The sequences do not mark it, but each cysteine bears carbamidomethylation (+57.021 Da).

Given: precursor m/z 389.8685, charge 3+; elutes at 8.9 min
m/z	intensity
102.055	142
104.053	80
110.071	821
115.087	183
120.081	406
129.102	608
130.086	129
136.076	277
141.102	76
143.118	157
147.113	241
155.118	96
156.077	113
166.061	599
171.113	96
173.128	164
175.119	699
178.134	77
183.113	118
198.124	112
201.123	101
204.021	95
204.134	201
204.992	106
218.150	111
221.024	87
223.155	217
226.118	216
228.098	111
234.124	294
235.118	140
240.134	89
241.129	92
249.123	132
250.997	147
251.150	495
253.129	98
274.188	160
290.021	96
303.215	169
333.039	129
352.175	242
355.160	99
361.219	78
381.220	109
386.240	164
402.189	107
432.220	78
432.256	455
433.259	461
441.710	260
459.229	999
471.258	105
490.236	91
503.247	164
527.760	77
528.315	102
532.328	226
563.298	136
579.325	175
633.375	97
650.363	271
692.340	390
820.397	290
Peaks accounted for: 102.06 [imm(E)] | 104.05 [imm(M)] | 110.07 [imm(H)] | 175.12 [y(1)] | 223.16 [a(2)] | 251.15 [b(2)] | 303.22 [y(2)] | 352.18 [y(8)+++] | 355.16 [internal PQE] | 402.19 [y(6)-NH3++] | 432.26 [y(3)] | 459.23 [y(7)++] | 527.76 [y(8)++] | 563.30 [y(4)] | 692.34 [y(5)] | 820.40 [y(6)]
Match: IHPQEMEKR [99%]
Modifications: none
Elemental formula: C49H82N16O15S
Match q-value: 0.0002

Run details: Digested with trypsin. Acquisition details: instrument Orbitrap Exploris 480, fragmentation HCD.